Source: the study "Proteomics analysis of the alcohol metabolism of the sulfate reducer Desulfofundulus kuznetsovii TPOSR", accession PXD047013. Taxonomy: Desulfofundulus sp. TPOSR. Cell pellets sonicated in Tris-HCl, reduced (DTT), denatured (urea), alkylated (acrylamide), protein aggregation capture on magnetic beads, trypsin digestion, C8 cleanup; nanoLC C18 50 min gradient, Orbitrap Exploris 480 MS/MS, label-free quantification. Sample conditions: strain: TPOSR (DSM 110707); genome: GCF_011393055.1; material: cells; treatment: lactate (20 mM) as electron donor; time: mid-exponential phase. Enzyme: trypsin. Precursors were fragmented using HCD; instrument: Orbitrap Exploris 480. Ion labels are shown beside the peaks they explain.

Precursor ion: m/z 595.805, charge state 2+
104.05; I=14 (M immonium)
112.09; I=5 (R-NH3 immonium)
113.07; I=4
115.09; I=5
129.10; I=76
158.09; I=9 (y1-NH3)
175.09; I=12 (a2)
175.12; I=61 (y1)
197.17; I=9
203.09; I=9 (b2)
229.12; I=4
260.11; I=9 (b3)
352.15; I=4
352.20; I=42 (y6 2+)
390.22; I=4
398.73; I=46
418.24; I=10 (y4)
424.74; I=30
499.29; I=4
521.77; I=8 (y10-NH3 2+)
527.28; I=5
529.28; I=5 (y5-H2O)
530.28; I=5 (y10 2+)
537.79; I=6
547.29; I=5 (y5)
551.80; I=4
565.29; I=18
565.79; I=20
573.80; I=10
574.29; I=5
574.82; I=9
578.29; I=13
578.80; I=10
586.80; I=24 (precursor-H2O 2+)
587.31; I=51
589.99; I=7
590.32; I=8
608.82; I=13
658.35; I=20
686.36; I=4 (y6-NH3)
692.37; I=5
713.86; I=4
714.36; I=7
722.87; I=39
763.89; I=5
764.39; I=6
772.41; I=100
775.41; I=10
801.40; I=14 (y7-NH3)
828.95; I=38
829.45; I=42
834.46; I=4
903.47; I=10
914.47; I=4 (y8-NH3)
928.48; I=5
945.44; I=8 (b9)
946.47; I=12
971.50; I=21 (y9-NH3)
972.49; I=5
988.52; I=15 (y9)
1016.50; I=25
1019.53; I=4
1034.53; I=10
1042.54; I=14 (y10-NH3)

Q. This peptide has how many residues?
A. A total of 11 residues.

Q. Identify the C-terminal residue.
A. R = arginine.

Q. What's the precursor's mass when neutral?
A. It is 1189.595 Da, since (m/z − 1.00728) × 2 gives that value.

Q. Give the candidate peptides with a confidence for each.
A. MAGLDRETAAR
Certainty: confident, 99%
Next best: nothing close

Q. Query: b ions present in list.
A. b2, b3 and b9.